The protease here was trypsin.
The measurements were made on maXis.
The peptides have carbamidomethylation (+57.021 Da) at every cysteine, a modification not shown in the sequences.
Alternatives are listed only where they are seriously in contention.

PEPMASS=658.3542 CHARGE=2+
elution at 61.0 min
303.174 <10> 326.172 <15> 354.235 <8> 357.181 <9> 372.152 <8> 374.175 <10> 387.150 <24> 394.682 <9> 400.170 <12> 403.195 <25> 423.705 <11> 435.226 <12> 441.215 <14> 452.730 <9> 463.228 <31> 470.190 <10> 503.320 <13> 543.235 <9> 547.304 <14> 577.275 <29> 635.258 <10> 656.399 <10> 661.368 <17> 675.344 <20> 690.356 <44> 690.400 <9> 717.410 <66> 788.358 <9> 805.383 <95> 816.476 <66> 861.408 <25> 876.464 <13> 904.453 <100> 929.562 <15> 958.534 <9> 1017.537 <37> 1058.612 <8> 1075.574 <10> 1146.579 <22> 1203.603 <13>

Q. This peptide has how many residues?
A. Residue count: 12.

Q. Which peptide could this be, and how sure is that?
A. GAEEIVGILMQR
Probability: 0.99

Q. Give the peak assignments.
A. 303.174 is y2 | 387.150 is b4 | 547.304 is y4 | 717.410 is y6 | 816.476 is y7 | 929.562 is y8 | 1058.612 is y9

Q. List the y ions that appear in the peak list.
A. y2, y4, y6, y7, y8 and y9.

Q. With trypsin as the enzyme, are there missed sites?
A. Zero.